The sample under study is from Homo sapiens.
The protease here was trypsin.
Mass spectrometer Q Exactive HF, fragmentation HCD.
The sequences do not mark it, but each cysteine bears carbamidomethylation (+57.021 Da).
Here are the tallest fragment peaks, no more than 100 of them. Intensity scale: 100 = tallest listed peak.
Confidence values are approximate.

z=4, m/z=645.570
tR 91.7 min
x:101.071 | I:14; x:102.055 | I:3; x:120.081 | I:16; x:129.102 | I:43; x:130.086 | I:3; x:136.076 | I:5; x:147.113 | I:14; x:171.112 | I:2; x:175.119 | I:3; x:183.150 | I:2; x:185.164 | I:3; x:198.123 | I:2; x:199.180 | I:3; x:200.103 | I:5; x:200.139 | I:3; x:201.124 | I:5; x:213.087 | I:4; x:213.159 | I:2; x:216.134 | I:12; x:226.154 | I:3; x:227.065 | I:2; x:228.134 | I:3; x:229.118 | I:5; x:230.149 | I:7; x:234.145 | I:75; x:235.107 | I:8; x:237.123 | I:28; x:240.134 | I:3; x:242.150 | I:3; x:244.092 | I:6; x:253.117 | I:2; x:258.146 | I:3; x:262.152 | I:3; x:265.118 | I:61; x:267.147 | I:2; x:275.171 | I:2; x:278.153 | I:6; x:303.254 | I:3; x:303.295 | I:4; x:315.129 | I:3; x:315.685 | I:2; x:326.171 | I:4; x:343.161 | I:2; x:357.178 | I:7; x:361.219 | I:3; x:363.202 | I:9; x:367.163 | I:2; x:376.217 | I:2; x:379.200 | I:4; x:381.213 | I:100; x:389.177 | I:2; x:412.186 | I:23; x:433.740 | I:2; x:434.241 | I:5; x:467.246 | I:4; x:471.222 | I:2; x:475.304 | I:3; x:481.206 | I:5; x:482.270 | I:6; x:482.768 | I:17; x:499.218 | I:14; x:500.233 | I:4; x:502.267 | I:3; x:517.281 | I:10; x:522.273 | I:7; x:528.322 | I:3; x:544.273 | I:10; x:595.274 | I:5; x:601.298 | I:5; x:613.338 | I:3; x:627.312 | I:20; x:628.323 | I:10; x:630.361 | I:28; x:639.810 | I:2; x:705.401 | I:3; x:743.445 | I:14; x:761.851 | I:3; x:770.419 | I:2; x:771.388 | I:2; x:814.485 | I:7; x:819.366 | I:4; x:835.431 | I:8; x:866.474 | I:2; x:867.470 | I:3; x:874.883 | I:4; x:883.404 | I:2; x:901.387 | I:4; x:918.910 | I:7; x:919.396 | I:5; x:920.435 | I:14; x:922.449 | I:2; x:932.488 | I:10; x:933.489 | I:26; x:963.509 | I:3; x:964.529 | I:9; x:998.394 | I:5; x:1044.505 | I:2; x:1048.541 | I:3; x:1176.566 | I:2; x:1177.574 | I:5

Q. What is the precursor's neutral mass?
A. Taking the proton mass 1.00728 off the m/z and then multiplying by 4 gives 2578.251 Da.

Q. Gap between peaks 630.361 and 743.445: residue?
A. The gap amounts to 113.084; the matching residue is leucine or isoleucine (L/I) at residue mass 113.084.

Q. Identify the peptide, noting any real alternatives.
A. KPYQLIAQDN(deam)ETEKPIDSETKM, 0.95

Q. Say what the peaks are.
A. imm Q = 101.071 | imm E = 102.055 | imm Y = 136.076 | b(2) = 226.154 | y(2) = 278.153 | b(5)++ = 315.685 | a(3) = 361.219 | y(3) = 379.200 | b(4) = 517.281 | y(5) = 595.274 | b(5)-NH3 = 613.338 | b(5) = 630.361 | y(11)++ = 639.810 | b(6) = 743.445 | y(13)++ = 761.851 | b(7) = 814.485 | y(14)++ = 819.366 | y(15)-NH3++ = 874.883 | y(15)++ = 883.404 | y(16)++ = 918.910 | y(8) = 920.435 | y(9) = 1048.541 | y(10) = 1177.574

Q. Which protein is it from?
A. Excitatory amino acid transporter 1 (SLC1A3, P43003), residues 521 to 542.

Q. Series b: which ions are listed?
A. b2, b4, b5, b6 and b7.

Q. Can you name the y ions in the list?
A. y2, y3, y5, y8, y9, y10, y11, y13, y14, y15 and y16.

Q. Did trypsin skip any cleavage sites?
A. 1, located after K21.